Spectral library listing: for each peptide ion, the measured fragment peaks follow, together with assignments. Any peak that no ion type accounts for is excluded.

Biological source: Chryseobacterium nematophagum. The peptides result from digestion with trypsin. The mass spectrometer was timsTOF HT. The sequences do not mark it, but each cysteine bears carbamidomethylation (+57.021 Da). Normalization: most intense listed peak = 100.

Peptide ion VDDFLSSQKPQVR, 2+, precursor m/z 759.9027
330.128 20 [b3]
449.204 23 [a4]
477.203 15 [b4]
491.215 24 [int(DDFL)]
499.300 96 [y4]
562.286 18 [a5]
590.292 13 [b5]
595.340 22 [y10^2]
627.400 29 [y5]
659.311 12 [b6-H2O]
677.324 7 [b6]
710.365 16 [y12^2]
750.894 22 [precursor-H2O^2]
755.452 27 [y6]
842.485 37 [y7]
912.482 10 [y8-NH3]
929.517 100 [y8]
1020.500 8 [b9]
1042.608 21 [y9]
1189.675 40 [y10]
1286.684 17 [y11-H2O]
1304.700 70 [y11]
Chance of being right: 99%

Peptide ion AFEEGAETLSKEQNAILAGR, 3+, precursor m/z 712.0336
259.090 6 [int(EE)]
303.177 7 [y3]
416.260 23 [y4]
477.196 10 [b4]
529.348 24 [y5]
534.222 7 [b5]
550.315 8 [y10^2]
600.382 13 [y6]
641.858 7 [y12-NH3^2]
714.424 29 [y7]
842.484 26 [y8]
954.503 5 [y9-NH3]
971.523 14 [y9]
1099.621 7 [y10]
1186.657 52 [y11]
1299.746 16 [y12]
1382.776 13 [y13-H2O]
1400.780 34 [y13]
1511.806 14 [y14-H2O]
1529.832 49 [y14]
1583.857 6 [y15-NH3]
1600.865 32 [y15]
1639.885 11 [y16-H2O]
1657.885 100 [y16]
1786.936 78 [y17]
1897.966 29 [y18-H2O]
1915.966 92 [y18]
2063.050 12 [y19]
Chance of being right: 99%